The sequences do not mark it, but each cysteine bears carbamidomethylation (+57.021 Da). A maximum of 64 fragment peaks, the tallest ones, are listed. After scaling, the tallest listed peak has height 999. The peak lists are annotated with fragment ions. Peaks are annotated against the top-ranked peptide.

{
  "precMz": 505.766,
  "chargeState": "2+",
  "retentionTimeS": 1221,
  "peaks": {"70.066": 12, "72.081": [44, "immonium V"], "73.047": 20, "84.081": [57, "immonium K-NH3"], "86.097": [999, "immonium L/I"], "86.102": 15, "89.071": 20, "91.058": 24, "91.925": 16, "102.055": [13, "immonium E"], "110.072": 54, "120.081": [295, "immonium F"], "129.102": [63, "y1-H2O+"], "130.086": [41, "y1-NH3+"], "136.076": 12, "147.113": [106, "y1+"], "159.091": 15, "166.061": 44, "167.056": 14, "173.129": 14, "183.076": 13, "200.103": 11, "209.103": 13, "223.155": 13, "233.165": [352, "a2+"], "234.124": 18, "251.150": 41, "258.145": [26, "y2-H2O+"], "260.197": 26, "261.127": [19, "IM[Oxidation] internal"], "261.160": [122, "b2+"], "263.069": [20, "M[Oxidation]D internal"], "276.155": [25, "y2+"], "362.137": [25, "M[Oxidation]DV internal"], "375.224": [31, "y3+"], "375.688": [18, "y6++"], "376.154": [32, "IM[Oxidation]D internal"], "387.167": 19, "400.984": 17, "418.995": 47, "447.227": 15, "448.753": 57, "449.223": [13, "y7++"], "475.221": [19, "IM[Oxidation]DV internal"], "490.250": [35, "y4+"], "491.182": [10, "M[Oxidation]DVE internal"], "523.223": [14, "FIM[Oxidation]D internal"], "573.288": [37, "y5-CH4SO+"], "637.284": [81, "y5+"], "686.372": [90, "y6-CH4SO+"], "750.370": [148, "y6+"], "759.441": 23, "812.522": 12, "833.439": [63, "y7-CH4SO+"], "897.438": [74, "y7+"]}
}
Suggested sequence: IFIM[Oxidation]DVEK
ID confidence: 99%
Not ruled out: -
Modifications: oxidation on M4
Chemical formula: C46H75N9O14S
Calculated monoisotopic mass: 1009.5154 Da
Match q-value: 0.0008
Protein: DUF6985 domain-containing protein (Cthe_2046, A3DH24)
Precursor neutral mass: 1009.517 Da
Order not shown by the fragments: none

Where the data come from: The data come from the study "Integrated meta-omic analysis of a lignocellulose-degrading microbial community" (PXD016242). The sample: organism: SEM1b microbial consortium (Ruminiclostridium thermocellum, Coprothermobacter proteolyticus, Methanothermobacter thermautotrophicus and others); material: cells from culture; medium: spruce cellulose medium; time: 13 h. Proteins were proteolysed with trypsin. Setup: Q Exactive, HCD.